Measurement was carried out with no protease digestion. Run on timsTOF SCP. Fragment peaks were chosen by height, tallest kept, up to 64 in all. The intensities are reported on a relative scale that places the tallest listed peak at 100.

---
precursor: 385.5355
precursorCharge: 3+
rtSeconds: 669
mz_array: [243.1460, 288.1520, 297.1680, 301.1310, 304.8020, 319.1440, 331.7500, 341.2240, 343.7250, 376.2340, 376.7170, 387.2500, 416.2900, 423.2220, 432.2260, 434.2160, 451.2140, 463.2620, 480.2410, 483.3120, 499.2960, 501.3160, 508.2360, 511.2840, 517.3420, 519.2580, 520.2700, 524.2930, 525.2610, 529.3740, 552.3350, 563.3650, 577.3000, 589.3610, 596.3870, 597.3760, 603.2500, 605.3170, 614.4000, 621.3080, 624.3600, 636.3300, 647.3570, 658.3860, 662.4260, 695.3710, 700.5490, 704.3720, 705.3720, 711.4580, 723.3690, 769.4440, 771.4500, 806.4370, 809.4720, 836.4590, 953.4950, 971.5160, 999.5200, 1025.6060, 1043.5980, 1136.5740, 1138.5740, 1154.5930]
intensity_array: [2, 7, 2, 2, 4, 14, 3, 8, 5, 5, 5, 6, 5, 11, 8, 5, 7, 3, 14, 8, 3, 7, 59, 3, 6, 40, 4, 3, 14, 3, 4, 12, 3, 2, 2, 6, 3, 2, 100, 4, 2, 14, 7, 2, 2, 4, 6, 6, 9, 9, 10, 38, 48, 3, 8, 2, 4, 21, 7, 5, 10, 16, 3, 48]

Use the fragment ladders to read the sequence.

Precursor m/z 385.5355, charge 3+, neutral mass 1153.585 Da.

Beginning at water plus a proton (19.018), read the y ions from the C-terminus:
y2 319.1440: +300.1262 = a gap that could be H + Y, or N + W
y3 432.2260: +113.0820 = L/I
y4 519.2580: +87.0320 = S
y5 647.3570: +128.0990 = K
y6 704.3720: +57.0150 = G
Gap between the last y ion and the whole peptide (MH+): 450.22 = an unresolved gap

b series (read from the N-terminus; start 1.007, a proton):
b2 288.1520: +287.1447 = a gap that could be M + R, or T + W
b3 451.2140: +163.0620 = Y
b4 508.2360: +57.0220 = G
b5 636.3300: +128.0940 = K
b6 723.3690: +87.0390 = S
b7 836.4590: +113.0900 = L/I
b8 999.5200: +163.0610 = Y
From: last b ion; to: whole peptide (MH+ - H2O); difference: 137.06 = H

These singly charged ions give only part of the sequence: {287.1447}YGKSLYH. Read L as L or I.

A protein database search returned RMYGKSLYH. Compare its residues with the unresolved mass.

RM accounts for the 287.1447 gap (calc. 287.142).
The whole peptide comes to 1153.570 Da, against 1153.585 measured.

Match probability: 99%
Peaks accounted for: 508.2360 [b_4]; 1154.5930 [parent]; 519.2580 [y_4]; 971.5160 [a_8]; 480.2410 [a_4]; 636.3300 [b_5]; 319.1440 [y_2]; 423.2220 [a_3]; 723.3690 [b_6]; 705.3720 [b_6-18]; 432.2260 [y_3]; 451.2140 [b_3]; 288.1520 [b_2]; 999.5200 [b_8]; 647.3570 [y_5]; 704.3720 [y_6]; 434.2160 [y_7(2+)]; 520.2700 [y_4 M+1]; 695.3710 [a_6]; 301.1310 [y_2-18]; 836.4590 [b_7]